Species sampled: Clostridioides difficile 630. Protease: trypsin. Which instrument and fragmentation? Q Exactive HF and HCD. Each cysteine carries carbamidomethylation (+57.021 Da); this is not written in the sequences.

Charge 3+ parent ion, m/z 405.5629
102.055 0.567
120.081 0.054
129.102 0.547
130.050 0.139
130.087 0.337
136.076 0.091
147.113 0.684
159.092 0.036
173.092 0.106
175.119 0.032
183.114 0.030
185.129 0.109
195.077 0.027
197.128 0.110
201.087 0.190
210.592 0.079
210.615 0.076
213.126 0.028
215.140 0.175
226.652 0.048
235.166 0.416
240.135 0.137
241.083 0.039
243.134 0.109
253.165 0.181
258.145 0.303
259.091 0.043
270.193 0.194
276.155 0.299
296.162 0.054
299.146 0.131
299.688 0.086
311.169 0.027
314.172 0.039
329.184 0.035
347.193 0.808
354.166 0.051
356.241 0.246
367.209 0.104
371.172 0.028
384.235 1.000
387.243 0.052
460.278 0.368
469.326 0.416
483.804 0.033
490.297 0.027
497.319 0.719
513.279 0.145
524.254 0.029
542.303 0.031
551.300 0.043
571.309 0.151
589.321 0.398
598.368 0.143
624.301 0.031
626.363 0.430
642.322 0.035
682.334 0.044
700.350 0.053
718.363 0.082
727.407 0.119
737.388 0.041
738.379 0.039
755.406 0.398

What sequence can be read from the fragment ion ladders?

Precursor: m/z 405.5629; charge: 3+; neutral mass: 1213.667 Da.

From the C-terminus, the y series, with water plus one proton (19.018) as its origin:
y1 147.113: +128.095 = K
y2 276.155: +129.042 = E
y3 347.193: +71.038 = A
y4 460.278: +113.085 = L/I
y5 589.321: +129.043 = E
y6 718.363: +129.042 = E
From: last y ion; to: whole peptide (MH+); difference: 496.31 = unidentified residues

b ions read from the N-terminal end; the starting point is a proton (1.007):
b2 270.193: +269.186 = maybe L/I + R; order not shown
b3 384.235: +114.042 = N
b4 497.319: +113.084 = L/I
b5 626.363: +129.044 = E
b6 755.406: +129.043 = E

That gives [269.186]NLEELAEK; these steps do not settle the rest. Read L as L or I.

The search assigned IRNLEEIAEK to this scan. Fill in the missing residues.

The gap of 269.186 is IR, calculated 269.185.
Peptide mass: 1213.667 Da (calculated).

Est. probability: 0.99
Peaks accounted for: y1 at 147.11, y2 at 276.16, y3 at 347.19, y4 at 460.28, y5 at 589.32, y6 at 718.36, y9^2+ at 551.30, b2 at 270.19, b3 at 384.24, b4 at 497.32, b5 at 626.36, b6 at 755.41, y1-18 at 129.10, y1-17 at 130.09, y2-18 at 258.15, y3-18 at 329.18, y5-18 at 571.31, y6-18 at 700.35, b2-17 at 253.17, b3-17 at 367.21, b6-18 at 737.39, b6-17 at 738.38, a3 at 356.24, a4 at 469.33, a5 at 598.37, a6 at 727.41, int AE-28 at 173.09, int IA at 185.13, int AE at 201.09, int LE-28 at 215.14, int EE-18 at 241.08, int LE at 243.13, int EE at 259.09, int EIA-18 at 296.16, int EIA at 314.17, int RNLE at 513.28, immonium E at 102.06